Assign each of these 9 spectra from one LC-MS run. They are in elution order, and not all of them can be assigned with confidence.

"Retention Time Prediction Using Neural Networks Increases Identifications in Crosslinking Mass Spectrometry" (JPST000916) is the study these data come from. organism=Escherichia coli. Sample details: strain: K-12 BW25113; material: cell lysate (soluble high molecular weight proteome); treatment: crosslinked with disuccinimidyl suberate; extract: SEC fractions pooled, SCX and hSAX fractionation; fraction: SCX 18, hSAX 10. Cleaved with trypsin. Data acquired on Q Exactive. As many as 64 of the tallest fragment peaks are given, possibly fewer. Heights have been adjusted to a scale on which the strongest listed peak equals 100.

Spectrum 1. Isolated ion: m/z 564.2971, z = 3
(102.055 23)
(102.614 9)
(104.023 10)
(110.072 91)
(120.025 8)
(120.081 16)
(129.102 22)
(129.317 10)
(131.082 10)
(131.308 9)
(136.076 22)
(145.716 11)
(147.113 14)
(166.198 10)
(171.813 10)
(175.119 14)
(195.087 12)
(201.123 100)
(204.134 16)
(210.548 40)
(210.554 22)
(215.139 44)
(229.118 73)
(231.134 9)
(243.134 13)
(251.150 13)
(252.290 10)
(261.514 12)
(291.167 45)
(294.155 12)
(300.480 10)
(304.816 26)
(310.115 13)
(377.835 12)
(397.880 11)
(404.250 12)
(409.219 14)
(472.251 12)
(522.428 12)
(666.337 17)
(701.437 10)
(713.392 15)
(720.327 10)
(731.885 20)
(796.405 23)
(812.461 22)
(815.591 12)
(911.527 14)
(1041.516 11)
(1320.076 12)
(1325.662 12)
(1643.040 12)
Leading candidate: no peptide assigned
Precursor neutral mass: 1689.869 Da

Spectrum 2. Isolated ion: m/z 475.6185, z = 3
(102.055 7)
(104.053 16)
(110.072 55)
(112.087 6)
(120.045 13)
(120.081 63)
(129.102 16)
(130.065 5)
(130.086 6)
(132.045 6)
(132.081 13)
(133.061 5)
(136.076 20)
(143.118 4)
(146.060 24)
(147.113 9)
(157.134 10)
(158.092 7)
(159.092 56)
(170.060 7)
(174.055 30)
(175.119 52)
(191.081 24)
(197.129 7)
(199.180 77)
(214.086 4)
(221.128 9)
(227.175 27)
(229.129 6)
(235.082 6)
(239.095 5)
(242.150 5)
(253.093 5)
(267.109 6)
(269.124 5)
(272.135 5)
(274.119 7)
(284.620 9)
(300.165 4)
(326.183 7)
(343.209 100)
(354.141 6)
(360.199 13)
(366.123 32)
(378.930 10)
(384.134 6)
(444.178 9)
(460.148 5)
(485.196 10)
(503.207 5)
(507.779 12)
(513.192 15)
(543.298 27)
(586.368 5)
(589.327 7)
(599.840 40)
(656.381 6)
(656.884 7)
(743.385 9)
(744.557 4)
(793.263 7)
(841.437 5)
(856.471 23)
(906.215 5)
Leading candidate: LLLAGVMLRDPAR (firm)
Modifications: none
Elemental formula: C63H113N19O16S
Calculated monoisotopic mass: 1423.8333 Da
Precursor neutral mass: 1423.834 Da
Ion assignments: M immonium 104.053 | R-17 immonium 112.087 | y1-17 158.092 | y1 175.119 | a2 199.180 | b2 227.175 | y2-17 229.129 | int(LAG) 242.150 | y3-17 326.183 | y3 343.209 | y9^2 507.779 | y10^2 543.298 | y11^2 599.840 | y12^2 656.381 | y12^2 13C 656.884 | y7-17 841.437

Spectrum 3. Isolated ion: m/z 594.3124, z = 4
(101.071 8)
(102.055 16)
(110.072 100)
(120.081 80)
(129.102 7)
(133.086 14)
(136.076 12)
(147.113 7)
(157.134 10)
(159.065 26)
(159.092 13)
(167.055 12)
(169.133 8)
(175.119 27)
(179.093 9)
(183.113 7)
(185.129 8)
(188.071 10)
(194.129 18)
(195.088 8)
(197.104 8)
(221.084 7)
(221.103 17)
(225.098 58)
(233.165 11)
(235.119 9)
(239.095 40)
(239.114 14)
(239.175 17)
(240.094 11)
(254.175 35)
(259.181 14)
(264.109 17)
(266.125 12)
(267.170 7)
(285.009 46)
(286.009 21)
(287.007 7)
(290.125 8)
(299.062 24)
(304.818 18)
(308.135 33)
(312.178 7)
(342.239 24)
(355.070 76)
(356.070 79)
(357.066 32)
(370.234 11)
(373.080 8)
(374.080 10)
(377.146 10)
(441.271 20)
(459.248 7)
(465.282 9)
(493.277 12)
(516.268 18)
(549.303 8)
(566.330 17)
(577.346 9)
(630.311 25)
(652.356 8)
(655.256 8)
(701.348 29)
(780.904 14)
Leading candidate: unassigned
Precursor neutral mass: 2373.220 Da

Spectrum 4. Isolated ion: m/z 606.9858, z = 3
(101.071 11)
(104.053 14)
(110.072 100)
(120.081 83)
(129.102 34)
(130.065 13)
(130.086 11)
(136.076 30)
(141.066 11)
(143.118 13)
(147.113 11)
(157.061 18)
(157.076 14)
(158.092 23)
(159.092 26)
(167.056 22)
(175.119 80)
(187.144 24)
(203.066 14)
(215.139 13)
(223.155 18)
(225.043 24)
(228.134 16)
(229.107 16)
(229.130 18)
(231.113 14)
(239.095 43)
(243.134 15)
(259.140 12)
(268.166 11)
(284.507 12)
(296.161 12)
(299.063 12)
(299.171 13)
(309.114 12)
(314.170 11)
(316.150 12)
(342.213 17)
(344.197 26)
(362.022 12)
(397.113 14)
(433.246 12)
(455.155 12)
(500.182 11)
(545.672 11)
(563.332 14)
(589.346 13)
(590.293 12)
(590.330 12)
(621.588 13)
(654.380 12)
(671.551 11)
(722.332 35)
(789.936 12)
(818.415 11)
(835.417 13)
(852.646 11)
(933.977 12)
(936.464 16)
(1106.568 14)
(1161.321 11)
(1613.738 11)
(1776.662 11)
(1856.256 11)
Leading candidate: SDILNAVGITLDETTTR (good)
Modifications: none
Elemental formula: C76H131N21O30
Calculated monoisotopic mass: 1817.9371 Da
Precursor neutral mass: 1817.936 Da
Ion assignments: y1-17 158.092 | y1 175.119 | b2 203.066 | y2-17 259.140 | b3 316.150 | y6 722.332 | y7 835.417 | y8 936.464 | y10 1106.568

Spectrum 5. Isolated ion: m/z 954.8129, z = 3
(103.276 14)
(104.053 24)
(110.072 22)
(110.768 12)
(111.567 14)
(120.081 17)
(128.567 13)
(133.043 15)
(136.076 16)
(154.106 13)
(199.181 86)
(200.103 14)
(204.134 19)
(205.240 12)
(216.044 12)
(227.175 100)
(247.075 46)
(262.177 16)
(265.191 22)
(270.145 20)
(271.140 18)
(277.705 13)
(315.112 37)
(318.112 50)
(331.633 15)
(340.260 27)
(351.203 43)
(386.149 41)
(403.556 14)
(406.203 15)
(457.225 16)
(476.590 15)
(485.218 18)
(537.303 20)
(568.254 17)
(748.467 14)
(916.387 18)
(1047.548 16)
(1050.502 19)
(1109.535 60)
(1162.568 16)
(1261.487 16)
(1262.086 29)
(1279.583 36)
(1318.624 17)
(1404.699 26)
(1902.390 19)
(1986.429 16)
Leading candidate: no reliable match
Precursor neutral mass: 2861.417 Da

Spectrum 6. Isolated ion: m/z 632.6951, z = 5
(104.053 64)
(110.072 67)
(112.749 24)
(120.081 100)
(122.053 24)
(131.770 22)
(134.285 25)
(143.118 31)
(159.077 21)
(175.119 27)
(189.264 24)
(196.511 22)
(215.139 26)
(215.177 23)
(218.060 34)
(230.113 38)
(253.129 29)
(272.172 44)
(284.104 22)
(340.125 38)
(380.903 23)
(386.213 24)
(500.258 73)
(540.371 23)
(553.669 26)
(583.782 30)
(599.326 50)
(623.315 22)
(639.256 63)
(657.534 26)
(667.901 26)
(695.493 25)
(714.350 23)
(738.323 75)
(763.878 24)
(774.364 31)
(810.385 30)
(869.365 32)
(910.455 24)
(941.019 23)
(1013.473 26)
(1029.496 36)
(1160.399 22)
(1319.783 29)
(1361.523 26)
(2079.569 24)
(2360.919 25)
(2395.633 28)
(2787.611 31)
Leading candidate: DSHPMAVMC(+57.02)GITGALAAFYHDSLDVNNPR (good)
Modifications: carbamidomethylation on C9
Elemental formula: C135H207N39O43S3
Calculated monoisotopic mass: 3158.4372 Da
Precursor neutral mass: 3158.439 Da
Ion assignments: M immonium 104.053 | H immonium 110.072 | F immonium 120.081 | int(TG) 159.077 | y1 175.119 | int(IT) 215.139 | int(C(+57.02)G) 218.060 | int(TGA) 230.113 | y2 272.172 | b3 340.125 | y3 386.213 | y4 500.258 | y10^2 583.782 | y5 599.326 | b6 639.256 | y6 714.350 | b7 738.323 | y13^2 774.364 | b8 869.365 | y9 1029.496

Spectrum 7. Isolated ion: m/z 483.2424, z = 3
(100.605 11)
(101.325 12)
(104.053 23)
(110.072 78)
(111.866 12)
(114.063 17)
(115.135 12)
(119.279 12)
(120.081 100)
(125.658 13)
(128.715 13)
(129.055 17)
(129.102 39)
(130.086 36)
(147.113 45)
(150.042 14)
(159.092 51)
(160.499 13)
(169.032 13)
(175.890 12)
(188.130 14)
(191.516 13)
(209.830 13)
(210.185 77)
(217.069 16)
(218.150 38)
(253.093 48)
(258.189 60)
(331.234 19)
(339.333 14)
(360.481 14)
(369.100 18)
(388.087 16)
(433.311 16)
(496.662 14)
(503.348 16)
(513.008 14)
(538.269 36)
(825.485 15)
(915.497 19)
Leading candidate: unknown
Precursor neutral mass: 1446.705 Da

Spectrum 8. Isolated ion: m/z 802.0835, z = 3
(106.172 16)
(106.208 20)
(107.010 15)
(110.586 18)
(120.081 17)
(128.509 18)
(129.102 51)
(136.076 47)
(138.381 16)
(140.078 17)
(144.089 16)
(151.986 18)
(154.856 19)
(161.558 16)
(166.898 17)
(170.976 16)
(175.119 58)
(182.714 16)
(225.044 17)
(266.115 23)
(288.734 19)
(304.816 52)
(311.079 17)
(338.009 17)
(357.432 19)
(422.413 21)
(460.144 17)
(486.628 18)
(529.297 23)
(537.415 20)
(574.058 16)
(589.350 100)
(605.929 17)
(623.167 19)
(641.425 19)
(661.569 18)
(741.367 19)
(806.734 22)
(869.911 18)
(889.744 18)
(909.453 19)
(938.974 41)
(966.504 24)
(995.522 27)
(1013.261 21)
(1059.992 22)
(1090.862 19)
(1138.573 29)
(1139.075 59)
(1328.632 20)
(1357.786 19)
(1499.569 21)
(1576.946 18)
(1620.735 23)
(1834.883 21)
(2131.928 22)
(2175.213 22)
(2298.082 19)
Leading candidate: no reliable match
Precursor neutral mass: 2403.229 Da

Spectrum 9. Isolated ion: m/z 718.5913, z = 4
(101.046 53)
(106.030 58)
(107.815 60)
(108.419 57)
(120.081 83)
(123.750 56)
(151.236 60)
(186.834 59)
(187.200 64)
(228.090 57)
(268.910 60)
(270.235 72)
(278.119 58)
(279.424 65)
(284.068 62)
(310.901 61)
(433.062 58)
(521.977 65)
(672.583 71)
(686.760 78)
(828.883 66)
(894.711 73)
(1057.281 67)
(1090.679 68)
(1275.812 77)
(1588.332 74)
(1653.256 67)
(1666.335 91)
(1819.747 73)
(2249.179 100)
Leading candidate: unidentified
Precursor neutral mass: 2870.336 Da